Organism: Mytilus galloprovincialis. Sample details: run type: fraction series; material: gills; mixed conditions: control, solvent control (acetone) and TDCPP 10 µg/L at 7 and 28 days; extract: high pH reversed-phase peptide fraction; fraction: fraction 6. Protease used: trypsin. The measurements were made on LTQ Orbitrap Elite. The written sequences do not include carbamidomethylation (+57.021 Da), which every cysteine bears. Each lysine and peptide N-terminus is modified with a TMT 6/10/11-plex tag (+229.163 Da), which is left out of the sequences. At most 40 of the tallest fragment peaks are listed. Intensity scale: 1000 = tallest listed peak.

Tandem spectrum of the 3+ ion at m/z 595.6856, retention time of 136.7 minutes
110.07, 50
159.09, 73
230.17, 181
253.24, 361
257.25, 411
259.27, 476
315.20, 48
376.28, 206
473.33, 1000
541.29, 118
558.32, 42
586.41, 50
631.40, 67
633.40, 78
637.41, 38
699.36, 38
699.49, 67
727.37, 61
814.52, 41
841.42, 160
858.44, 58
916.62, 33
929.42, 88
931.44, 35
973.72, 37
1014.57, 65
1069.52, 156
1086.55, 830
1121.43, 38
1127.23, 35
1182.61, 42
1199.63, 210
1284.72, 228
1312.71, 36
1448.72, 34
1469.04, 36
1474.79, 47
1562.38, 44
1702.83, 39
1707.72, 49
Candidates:
1) GRDWNIDLIPK, 99%
Molecular formula: C76[13C]8H135N19[15N]2O21 | Precursor mass error: -0.0 ppm | Explained intensity: 62% | Source protein: Rab GDP dissociation inhibitor (MGAL_10B006587, A0A8B6BG90) | Position in protein: 68-78
Assigned peaks: [(159.09, "imm W"), (230.17, "intact tag"), (376.28, "y1"), (473.33, "y2"), (541.29, "b3-NH3"), (558.32, "b3"), (586.41, "y3"), (699.49, "y4"), (727.37, "b4-NH3"), (814.52, "y5"), (841.42, "b5-NH3"), (858.44, "b5"), (1069.52, "b7-NH3"), (1086.55, "b7"), (1182.61, "b8-NH3"), (1199.63, "b8"), (1284.72, "a9"), (1312.71, "b9")]